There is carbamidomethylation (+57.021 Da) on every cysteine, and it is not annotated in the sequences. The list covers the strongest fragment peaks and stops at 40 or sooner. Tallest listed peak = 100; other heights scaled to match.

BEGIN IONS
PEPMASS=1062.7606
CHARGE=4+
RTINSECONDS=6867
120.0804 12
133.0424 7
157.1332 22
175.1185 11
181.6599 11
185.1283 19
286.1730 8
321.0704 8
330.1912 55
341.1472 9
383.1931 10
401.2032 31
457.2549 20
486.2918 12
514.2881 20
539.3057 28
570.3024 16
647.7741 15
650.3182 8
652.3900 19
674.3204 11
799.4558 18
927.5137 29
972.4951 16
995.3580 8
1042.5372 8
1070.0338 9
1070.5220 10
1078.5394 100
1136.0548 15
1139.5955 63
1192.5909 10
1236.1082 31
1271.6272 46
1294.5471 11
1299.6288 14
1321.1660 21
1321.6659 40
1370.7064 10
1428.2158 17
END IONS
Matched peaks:
- y1 +R, 175.1185
- y5, 539.3057
- y6 +L, 652.3900
- y7 +F, 799.4558
- y8 +Q, 927.5137
- y9 +D, 1042.5372
- y10 +P, 1139.5955
- y10 2+, 570.3024
- y11 +C, 1299.6288
- y11 2+, 650.3182
- y16 2+, 972.4951
- y18 2+ +PD, 1078.5394
- y19 2+ +D, 1136.0548
- y20 2+ +I, 1192.5909
- y21 2+ +S, 1236.1082
- y22 2+ +A, 1271.6272
- y23 2+ +V, 1321.1660
- y24 2+ +V, 1370.7064
- y25 2+ +D, 1428.2158
- b2 +AL, 185.1283
- b3 +T, 286.1730
- b4 +D, 401.2032
- b5 +I, 514.2881
- b6 +C, 674.3204
- b12, 1294.5471
- y18-NH3 2+, 1070.0338
- b4-H2O, 383.1931
- a2, 157.1332
- a5, 486.2918
- int CC, 321.0704
- int PDQ, 341.1472
- Imm-F, 120.0804
- Imm-C(cam), 133.0424
- y23 2+ iso1, 1321.6659
Call: ALTDICCTSSNAVDVVASIDPDREVLFCPDQFLGAHVR (0.99)
Mods: only the fixed ones
Monoisotopic mass: 4247.0086 Da
Mass error: +1.1 ppm
Cleavages seen: 23 of 37
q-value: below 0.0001
Measured neutral mass: 4247.013 Da

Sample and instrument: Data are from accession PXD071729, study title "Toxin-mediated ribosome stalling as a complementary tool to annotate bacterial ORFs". Organism of origin: Mycobacterium tuberculosis H37Rv. Peptides were produced with trypsin as the protease. Spectra from Orbitrap Eclipse.